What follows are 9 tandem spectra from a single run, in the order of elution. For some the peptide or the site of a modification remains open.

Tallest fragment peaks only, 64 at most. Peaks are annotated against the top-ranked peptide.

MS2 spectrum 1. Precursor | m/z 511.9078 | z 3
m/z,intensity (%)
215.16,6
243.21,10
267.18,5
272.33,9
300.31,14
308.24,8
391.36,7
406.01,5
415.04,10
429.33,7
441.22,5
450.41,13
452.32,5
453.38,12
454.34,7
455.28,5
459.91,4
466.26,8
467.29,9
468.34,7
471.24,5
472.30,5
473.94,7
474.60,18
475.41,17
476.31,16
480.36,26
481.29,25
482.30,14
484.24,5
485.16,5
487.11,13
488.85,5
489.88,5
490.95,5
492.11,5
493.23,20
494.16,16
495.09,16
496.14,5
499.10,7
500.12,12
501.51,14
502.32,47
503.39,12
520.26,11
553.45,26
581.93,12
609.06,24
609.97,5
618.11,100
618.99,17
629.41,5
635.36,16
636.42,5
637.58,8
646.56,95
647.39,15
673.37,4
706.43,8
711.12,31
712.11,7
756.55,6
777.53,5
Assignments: 520.26 is y4+, 635.36 is y5+ +D, 706.43 is y6+ +A, 453.38 is y8++ +KA, 553.45 is y10++ +AE, 646.56 is y11++ +E[Carbamidomethyl], 711.12 is y12++ +E, 243.21 is b2+ +LE, 429.33 is b3+ +E[Carbamidomethyl], 500.12 is b4+ +A, 629.41 is b5+ +E, 415.04 is b7++ +KA, 450.41 is b8++ +A, 502.32 is y4-H2O+, 503.39 is y4-H2O+ 13C, 636.42 is y5+ 13C
First choice: LEE[Carbamidomethyl]AEKAADESER, 0.40 / LE[Carbamidomethyl]EAEKAADESER, 0.25 / [Carbamidomethyl]-LEEAEKAADESER, 0.05 / another sequence or form, 0.30
Neutral mass: 1532.702 Da

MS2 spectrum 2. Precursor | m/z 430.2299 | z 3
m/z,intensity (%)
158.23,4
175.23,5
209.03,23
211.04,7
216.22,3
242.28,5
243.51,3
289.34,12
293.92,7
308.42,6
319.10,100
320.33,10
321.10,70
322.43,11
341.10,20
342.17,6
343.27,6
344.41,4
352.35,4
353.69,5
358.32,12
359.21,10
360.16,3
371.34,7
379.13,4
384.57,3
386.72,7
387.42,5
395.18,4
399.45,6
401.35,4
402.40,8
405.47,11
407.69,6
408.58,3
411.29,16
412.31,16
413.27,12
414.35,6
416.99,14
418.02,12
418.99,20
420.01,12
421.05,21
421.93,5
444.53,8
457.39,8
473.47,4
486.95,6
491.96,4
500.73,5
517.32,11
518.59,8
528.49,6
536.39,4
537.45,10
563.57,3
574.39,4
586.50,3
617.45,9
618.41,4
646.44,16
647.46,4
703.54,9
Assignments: 289.34 is y3+ +AAK, 402.40 is y4+ +I, 517.32 is y5+ +D, 703.54 is y6+ +E[Carbamidomethyl], 352.35 is y6++, 416.99 is y7++ +E, 473.47 is y8++ +L, 537.45 is y9++ +Q, 216.22 is b2+ +SK, 457.39 is b4+ +QL, 586.50 is b5+ +E, 444.53 is b7++ +E[Carbamidomethyl]D
First choice: SKQLEE[Carbamidomethyl]DIAAK, 0.35 / SKQLE[Carbamidomethyl]EDIAAK, 0.20 / SKQLEED[Carbamidomethyl]IAAK, 0.15 / another sequence or form, 0.30
Neutral mass: 1287.668 Da

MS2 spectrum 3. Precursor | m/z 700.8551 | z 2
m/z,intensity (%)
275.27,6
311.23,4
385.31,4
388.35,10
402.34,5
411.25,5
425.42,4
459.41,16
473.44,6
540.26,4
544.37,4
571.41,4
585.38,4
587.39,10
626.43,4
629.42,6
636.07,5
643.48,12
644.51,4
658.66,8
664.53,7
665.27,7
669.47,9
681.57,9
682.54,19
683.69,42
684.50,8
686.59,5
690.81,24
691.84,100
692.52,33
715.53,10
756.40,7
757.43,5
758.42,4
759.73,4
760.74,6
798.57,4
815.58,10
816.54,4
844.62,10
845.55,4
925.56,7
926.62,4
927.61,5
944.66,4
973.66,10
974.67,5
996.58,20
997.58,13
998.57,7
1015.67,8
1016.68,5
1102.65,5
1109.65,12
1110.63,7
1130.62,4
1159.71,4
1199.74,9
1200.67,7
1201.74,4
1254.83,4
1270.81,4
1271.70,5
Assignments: 275.27 is y2+ +QK, 388.35 is y3+ +L, 459.41 is y4+ +A, 587.39 is y5+ +Q, 715.53 is y6+ +Q, 844.62 is y7+ +E, 973.66 is y8+ +E, 1159.71 is y9+ +E[Carbamidomethyl], 411.25 is b3-NH3+, 540.26 is b4-NH3+, 669.47 is b5-NH3+, 925.56 is b7-NH3+, 996.58 is b8-NH3+, 1109.65 is b9-NH3+, 691.84 is precursor-H2O++, 845.55 is y7+ 13C, 926.62 is b7-NH3+ 13C, 974.67 is y8+ 13C, 997.58 is b8-NH3+ 13C, 1110.63 is b9-NH3+ 13C
First choice: QLE[Carbamidomethyl]EEQQALQK, 0.40 / [Carbamidomethyl]-QLEEEQQALQK, 0.30 / another sequence or form, 0.30
Neutral mass: 1399.696 Da

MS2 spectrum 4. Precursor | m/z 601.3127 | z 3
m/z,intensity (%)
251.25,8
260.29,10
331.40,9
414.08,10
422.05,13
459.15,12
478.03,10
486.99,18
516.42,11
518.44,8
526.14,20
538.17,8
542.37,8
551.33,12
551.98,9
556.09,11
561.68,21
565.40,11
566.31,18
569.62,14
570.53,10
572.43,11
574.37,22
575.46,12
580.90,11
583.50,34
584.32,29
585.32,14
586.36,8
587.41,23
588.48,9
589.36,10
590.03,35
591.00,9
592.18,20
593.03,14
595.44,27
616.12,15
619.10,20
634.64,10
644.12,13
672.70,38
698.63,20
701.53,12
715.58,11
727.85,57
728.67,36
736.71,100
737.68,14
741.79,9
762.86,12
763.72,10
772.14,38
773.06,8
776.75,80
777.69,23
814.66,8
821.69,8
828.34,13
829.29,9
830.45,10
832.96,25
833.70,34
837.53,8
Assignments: 516.42 is y4+, 587.41 is y5+ +A, 715.58 is y6+ +Q, 486.99 is y8++ +EQ, 551.33 is y9++ +E, 616.12 is y10++ +E, 672.70 is y11++ +L, 736.71 is y12++ +Q, 821.69 is y13++ +K[Acetyl], 459.15 is b3+ +C[Carbamidomethyl]K[Acetyl]Q, 572.43 is b4+ +L, 830.45 is b6+ +EE, 644.12 is b10++, 828.34 is b13++ +LQK, 595.44 is precursor-H2O+++, 588.48 is y5+ 13C
First choice: C[Carbamidomethyl]K[Acetyl]QLEEEQQALQKK, 0.90
Error: +6.8 ppm
Explained intensity: 28%
Neutral mass: 1800.916 Da
Residues the ladder does not order: E7-Q8, L11-K13

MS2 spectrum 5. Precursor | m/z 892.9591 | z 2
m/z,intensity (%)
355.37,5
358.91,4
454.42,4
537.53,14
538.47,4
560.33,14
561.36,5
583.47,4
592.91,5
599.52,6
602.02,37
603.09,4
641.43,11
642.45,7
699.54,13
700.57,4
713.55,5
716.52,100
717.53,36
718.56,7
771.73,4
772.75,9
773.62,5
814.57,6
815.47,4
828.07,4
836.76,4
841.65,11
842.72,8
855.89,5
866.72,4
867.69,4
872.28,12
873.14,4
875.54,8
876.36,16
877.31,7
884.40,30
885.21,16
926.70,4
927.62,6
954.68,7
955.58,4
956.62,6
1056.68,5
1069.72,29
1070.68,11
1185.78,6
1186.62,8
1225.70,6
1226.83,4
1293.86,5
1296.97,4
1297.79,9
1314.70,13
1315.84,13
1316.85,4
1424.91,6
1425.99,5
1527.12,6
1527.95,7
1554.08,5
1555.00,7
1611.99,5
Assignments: 560.33 is y4+, 716.52 is y5+ +R, 537.53 is y8++ +ELD, 602.02 is y9++ +E, 772.75 is y12++ +LVE, 355.37 is b3+ +IQL, 454.42 is b4+ +V, 583.47 is b5+ +E, 841.65 is b7+ +EE, 954.68 is b8+ +L, 1069.72 is b9+ +D, 1225.70 is b10+ +R, 1296.97 is b11+ +A, 1424.91 is b12+ +Q, 699.54 is y5-NH3+, 814.57 is y6-NH3+, 927.62 is y7-NH3+, 1056.68 is y8-NH3+, 1185.78 is y9-NH3+, 1314.70 is y10-NH3+, 884.40 is precursor-H2O++, 561.36 is y4+ 13C, 700.57 is y5-NH3+ 13C, 717.53 is y5+ 13C, 955.58 is b8+ 13C, 1070.68 is b9+ 13C, 1226.83 is b10+ 13C, 1315.84 is y10-NH3+ 13C, 1425.99 is b12+ 13C
First choice: IQLVEEELDRAQE[Carbamidomethyl]R, 0.70 / another sequence or form, 0.30
Neutral mass: 1783.904 Da

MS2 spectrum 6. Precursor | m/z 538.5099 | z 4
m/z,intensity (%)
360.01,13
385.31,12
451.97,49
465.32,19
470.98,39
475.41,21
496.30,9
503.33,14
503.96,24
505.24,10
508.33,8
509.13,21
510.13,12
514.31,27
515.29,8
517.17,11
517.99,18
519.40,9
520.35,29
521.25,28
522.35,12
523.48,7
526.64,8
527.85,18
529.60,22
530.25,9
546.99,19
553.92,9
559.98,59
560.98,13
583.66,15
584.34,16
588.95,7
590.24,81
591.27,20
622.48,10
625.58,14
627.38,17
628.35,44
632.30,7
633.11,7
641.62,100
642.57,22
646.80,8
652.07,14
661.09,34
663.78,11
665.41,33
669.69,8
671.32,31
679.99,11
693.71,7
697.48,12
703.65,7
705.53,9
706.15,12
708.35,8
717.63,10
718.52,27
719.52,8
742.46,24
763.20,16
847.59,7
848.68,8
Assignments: 475.41 is y4+, 718.52 is y6+ +KD, 451.97 is y8++ +AL, 559.98 is y10++ +SE, 641.62 is y11++ +Y, 705.53 is y12++ +K, 470.98 is y12+++, 763.20 is y13++ +D, 628.35 is y16+++ +DEL, 671.32 is y17+++ +E, 385.31 is b4+, 514.31 is b5+ +E, 627.38 is b6+ +L, 742.46 is b7+ +D, 625.58 is b11++, 661.09 is b12++ +A, 717.63 is b13++ +L, 496.30 is b5-H2O+, 708.35 is b13-H2O++, 515.29 is b5+ 13C, 719.52 is y6+ 13C
First choice: GT[Dehydrated]EDELDKYSEALKDAQEK, 0.35 / GTED[Dehydrated]ELDKYSEALKDAQEK, 0.25 / GTE[Dehydrated]DELDKYSEALKDAQEK, 0.15 / GTEDE[Dehydrated]LDKYSEALKDAQEK, 0.10 / another sequence or form, 0.15
Neutral mass: 2150.010 Da

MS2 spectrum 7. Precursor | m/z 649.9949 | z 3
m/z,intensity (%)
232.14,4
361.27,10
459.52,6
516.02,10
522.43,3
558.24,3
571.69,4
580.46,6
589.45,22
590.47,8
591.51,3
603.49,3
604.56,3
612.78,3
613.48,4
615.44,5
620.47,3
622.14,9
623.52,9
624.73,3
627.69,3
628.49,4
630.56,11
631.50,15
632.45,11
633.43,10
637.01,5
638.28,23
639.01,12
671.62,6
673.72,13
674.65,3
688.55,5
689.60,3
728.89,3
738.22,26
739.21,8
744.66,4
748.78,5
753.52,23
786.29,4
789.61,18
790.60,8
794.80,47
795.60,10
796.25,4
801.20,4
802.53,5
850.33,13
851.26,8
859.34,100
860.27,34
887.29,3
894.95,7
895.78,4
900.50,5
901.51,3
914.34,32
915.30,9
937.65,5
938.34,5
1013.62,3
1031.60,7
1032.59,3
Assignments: 589.45 is y5+, 688.55 is y6+ +V, 789.61 is y7+ +T, 459.52 is y8++ +K, 516.02 is y9++ +L, 673.72 is y11++ +E[Carbamidomethyl]E, 738.22 is y12++ +E, 794.80 is y13++ +L, 859.34 is y14++ +E, 232.14 is b2+ +C[Carbamidomethyl]A, 361.27 is b3+ +E, 603.49 is b5+ +LE, 1031.60 is b8+ +E[Carbamidomethyl]EL, 850.33 is y14-H2O++, 622.14 is b10-H2O++, 590.47 is y5+ 13C, 689.60 is y6+ 13C, 790.60 is y7+ 13C, 1032.59 is b8+ 13C
First choice: C[Carbamidomethyl]AELEE[Carbamidomethyl]ELKTVTNNLK, 0.45 / C[Carbamidomethyl]AELEEE[Carbamidomethyl]LKTVTNNLK, 0.20 / C[Carbamidomethyl]AELE[Carbamidomethyl]EELKTVTNNLK, 0.05 / another sequence or form, 0.30
Neutral mass: 1946.963 Da

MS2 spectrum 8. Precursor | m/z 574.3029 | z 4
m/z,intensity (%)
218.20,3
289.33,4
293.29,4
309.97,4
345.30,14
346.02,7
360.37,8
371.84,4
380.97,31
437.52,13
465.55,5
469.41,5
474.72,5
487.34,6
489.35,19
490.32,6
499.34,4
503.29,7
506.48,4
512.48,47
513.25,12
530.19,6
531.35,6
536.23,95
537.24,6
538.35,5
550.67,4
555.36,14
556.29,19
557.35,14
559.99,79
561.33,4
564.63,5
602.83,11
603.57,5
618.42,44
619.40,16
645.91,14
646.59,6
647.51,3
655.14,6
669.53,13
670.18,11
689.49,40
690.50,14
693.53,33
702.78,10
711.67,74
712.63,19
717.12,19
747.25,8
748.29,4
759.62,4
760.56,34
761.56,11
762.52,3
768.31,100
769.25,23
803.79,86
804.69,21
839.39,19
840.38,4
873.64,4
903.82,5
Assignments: 218.20 is y2+ +AK, 289.33 is y3+ +A, 360.37 is y4+ +A, 489.35 is y5+ +E, 618.42 is y6+ +E, 689.49 is y7+ +A, 345.30 is y7++, 760.56 is y8+ +A, 380.97 is y8++, 873.64 is y9+ +L, 437.52 is y9++, 655.14 is b11++, 711.67 is b12++ +L, 768.31 is b13++ +L, 512.48 is b13+++, 803.79 is b14++ +A, 536.23 is b14+++, 839.39 is b15++ +A, 559.99 is b15+++, 669.53 is b18+++ +EEA, 717.12 is b20+++ +AA, 490.32 is y5+ 13C, 619.40 is y6+ 13C, 690.50 is y7+ 13C, 761.56 is y8+ 13C
First choice: VLEELHKAED[Carbamidomethyl]SLLAAEEAAAK, 0.15 / VLE[Carbamidomethyl]ELHKAEDSLLAAEEAAAK, 0.10 / VLEE[Carbamidomethyl]LHKAEDSLLAAEEAAAK, 0.10 / VLEELH[Carbamidomethyl]KAEDSLLAAEEAAAK, 0.10 / another sequence or form, 0.55
Neutral mass: 2293.182 Da

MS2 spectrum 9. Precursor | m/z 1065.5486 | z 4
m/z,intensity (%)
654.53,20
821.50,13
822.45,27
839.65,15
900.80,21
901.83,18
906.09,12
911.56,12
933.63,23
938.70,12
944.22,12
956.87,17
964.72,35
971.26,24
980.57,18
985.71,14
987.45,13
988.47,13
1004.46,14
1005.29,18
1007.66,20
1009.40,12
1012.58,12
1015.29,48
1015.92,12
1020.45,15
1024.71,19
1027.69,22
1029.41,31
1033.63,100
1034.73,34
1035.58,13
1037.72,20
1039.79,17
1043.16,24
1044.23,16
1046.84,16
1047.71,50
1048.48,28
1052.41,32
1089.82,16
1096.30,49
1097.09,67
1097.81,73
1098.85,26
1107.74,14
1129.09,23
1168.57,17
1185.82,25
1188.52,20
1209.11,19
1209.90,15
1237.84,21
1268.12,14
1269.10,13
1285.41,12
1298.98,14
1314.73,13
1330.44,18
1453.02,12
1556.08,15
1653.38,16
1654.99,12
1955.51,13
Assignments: none
First choice: no confident match
Neutral mass: 4258.165 Da

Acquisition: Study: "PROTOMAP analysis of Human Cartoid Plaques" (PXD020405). The sample under study is from Homo sapiens. The study compares the proteome of ruptured (ulcerated) regions of human carotid atherosclerotic plaques with stable plaque tissue from the same specimens, using the PROTOMAP approach. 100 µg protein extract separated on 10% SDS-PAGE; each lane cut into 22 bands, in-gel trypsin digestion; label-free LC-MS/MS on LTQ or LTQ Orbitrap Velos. Proteins were cut into peptides with trypsin. Fragmented using CID. Low-resolution MS/MS; allow 0.5 m/z on fragment masses.